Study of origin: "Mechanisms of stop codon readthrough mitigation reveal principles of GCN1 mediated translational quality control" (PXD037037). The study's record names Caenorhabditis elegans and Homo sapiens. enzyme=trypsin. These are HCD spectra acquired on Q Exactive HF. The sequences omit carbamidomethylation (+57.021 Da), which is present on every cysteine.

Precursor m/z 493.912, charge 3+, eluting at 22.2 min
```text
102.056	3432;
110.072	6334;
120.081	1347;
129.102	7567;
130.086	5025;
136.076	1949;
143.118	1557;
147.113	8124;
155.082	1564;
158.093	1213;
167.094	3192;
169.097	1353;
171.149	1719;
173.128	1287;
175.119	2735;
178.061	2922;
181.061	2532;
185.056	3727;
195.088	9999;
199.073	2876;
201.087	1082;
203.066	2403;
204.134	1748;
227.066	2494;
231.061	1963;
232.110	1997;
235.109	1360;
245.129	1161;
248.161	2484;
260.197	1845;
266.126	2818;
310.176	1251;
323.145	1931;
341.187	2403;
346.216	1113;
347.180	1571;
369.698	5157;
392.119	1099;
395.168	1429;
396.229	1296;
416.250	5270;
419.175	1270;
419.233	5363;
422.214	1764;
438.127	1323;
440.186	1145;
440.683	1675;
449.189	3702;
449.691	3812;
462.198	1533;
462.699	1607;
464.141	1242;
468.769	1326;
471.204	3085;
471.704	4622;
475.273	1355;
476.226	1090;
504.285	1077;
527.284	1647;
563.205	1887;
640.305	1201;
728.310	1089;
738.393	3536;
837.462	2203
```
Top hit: EDNNAVVGHQPATK
Conf.: 99%
Mods: none
Formula: C61H98N20O23
Matched intensity: 41%
Backbone bonds with an ion: 8 of 13
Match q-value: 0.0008
Source protein: Small, acid-soluble spore protein gamma-type (CELE_F54B8.4, H9G342)
Position in protein: 12-25
Neutral mass: 1478.714 Da
Peaks accounted for: 147.113 = y1, 248.161 = y2, 416.250 = y4, 341.187 = y6^2+, 738.393 = y7, 369.698 = y7^2+, 837.462 = y8, 419.233 = y8^2+, 468.769 = y9^2+, 504.285 = y10^2+, 129.102 = y1-H2O, 130.086 = y1-NH3, 527.284 = y5-NH3, 227.066 = b2-H2O, 102.056 = a1, 323.145 = int. GHQ, 422.214 = int. VGHQ, 110.072 = imm(H)